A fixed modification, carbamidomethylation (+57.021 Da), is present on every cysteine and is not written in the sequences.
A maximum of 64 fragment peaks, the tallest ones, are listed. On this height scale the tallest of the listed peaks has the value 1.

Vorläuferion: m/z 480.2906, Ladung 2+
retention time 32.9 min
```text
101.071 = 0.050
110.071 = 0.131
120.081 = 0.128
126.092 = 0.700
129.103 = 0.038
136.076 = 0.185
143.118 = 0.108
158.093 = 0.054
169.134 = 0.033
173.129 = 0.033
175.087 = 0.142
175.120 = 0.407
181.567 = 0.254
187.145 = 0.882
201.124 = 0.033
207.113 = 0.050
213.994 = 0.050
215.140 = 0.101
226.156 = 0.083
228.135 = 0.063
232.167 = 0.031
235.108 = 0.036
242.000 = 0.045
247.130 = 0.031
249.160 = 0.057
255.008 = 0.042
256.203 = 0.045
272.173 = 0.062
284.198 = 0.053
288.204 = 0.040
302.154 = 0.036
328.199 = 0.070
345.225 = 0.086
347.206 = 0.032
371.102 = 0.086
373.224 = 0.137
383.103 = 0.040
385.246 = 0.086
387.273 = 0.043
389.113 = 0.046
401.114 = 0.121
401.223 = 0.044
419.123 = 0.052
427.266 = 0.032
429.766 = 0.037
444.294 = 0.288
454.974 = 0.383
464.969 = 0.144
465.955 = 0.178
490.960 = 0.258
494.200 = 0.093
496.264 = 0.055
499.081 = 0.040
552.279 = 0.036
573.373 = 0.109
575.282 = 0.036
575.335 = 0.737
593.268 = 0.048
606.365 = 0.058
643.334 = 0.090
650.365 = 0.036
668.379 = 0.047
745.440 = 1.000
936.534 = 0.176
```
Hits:
  TLK(ac)MVK(ac)R | 90%
PTMs: acetylation on K3 and acetylation on K6; Chemical formula: C42H78N12O11S; Theoretical neutral mass: 958.5634 Da; Explained intensity: 56%; Backbone bonds with an ion: 6 of 6; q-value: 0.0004; Source protein: Uncharacterized protein YKL018C-A (YKL018C-A, Q3E7A7); Residues: 54-60; Organism: Saccharomyces cerevisiae; Order taken from the database: none
Fragment matches:
ion	m/z
y(5)	745.440
a(2)	187.145
y(4)	575.335
immonium K(ac)-17	126.092
y(1)	175.120
y(3)	444.294
y(5)^2	373.224
immonium K(ac)	143.118
b(2)	215.140
y(2)	345.225
b(3)	385.246
y(2)-17	328.199
y(1)-17	158.093
int. LK(ac)	284.198
int. LK(ac)-28	256.203
int. K(ac)MV	401.223
y(6)^2	429.766
int. K(ac)M	302.154
y(3)-17	427.266

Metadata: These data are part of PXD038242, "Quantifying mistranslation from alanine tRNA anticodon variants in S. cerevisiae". Organism: Saccharomyces cerevisiae. Recorded for this sample: material: cells; medium: medium lacking leucine and uracil. The proteins had been digested by trypsin. The instrument was Orbitrap Eclipse, and the fragmentation method was HCD.